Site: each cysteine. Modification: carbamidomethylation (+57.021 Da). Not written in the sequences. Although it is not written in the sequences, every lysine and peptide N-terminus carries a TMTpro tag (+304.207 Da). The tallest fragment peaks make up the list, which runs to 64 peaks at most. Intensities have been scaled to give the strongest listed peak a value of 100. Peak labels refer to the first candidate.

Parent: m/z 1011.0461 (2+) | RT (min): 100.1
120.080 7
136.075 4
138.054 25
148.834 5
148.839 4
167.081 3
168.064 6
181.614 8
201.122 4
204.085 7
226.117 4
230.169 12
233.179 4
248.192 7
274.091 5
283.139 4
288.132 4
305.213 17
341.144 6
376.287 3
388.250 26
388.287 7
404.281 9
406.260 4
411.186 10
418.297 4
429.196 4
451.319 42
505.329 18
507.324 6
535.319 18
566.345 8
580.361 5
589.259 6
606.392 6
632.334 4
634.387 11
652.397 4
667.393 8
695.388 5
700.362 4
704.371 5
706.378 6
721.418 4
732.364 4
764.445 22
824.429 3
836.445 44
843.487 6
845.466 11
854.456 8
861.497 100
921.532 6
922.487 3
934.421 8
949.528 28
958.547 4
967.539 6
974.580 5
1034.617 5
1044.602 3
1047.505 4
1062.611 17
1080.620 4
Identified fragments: y_1 +K (451.319); y_2 +D (566.345); y_3 +T (667.393); y_4 +P (764.445); y_5 +P (861.497); y_6 +L (974.580); b_3 +T[Phospho]FV (732.364); b_5 +SD (934.421); b_6 +L (1047.505); y_5-H2O (843.487); b_2-H3PO4 (535.319); b_3-H3PO4 (634.387); b_4-H3PO4 (721.418); b_5-H3PO4 (836.445); b_6-H3PO4 (949.528); b_7-H3PO4 (1062.611); a_3 (704.371); int. PPTD (411.186); Imm-F (120.080); intact tag (305.213)
Best match: T[Phospho]FVSDLLPPTDK
P(correct): 50%
Next best: TFVS[Phospho]DLLPPTDK (50%)
Same sequence; the site is what is uncertain.
Source protein: HEAT repeat-containing protein 3 (HEATR3, Q7Z4Q2); Protein positions: 340-351; Protein's organism: Homo sapiens

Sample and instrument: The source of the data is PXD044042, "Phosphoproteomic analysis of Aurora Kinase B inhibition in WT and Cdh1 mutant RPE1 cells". The sample comes from Homo sapiens. Experimental condition: strain: RPE1; material: cells; tmt mix: wild type and Cdh1 mutant, barasertib and untreated. Protease: trypsin. Peptides were fragmented with HCD and the spectra were recorded on Orbitrap Eclipse.